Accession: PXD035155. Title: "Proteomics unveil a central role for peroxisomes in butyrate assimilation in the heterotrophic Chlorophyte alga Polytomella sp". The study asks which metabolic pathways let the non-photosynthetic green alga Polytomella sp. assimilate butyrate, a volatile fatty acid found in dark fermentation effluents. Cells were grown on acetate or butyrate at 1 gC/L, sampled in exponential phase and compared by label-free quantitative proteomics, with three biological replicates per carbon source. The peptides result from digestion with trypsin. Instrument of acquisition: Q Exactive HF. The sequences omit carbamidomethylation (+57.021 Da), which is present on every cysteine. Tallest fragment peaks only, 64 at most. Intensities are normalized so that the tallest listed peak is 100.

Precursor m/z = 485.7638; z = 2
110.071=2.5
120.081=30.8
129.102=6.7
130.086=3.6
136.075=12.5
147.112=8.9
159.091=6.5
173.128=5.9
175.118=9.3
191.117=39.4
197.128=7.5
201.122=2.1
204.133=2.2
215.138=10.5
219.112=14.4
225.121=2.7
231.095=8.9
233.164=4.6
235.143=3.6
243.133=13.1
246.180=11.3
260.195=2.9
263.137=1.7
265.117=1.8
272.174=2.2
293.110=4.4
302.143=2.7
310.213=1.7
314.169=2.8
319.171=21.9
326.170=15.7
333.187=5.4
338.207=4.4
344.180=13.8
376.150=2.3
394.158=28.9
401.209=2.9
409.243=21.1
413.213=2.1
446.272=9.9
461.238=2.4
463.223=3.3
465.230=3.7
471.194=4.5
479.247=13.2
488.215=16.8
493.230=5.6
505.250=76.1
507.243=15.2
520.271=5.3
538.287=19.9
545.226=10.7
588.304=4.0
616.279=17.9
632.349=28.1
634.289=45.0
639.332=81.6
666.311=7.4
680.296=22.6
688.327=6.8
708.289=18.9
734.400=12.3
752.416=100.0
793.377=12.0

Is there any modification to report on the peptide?
The answer is no.

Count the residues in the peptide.
Its length is 8 residues.

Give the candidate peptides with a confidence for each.
AFLTEYVK
Posterior probability: 99%

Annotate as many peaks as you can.
752.42 -> y6+; 639.33 -> y5+; 191.12 -> a2+; 120.08 -> imm F; 394.16 -> internal TEY; 409.24 -> y3+; 538.29 -> y4+; 326.17 -> internal LTE-H2O; 507.24 -> internal LTEY; 219.11 -> b2+; 344.18 -> internal LTE; 136.08 -> imm Y; 734.40 -> y6-H2O+; 246.18 -> y2+; 215.14 -> internal LT; 231.10 -> internal TE; 147.11 -> y1+; 197.13 -> internal LT-H2O; 129.10 -> y1-H2O+; 493.23 -> internal TEYV; 520.27 -> y4-H2O+; 293.11 -> internal EY; 235.14 -> internal YV-CO; 130.09 -> y1-NH3+; 376.15 -> internal TEY-H2O; 265.12 -> internal EY-CO; 263.14 -> internal YV

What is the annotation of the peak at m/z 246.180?
m/z 246.180, ion y2+, the last 2 residues (VK), charge 1+.

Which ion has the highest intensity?
The peak at m/z 752.416 is y6+: the last 6 residues (LTEYVK), charge 1+.

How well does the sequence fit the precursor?
Expected m/z 485.7658; deviation -4.2 ppm.

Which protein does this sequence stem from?
cytochrome-c oxidase (PPAR00522_LOCUS13864, A0A7S0V6V7, Polytomella parva), residues 172 to 179; number of other genes with the same peptide: 1.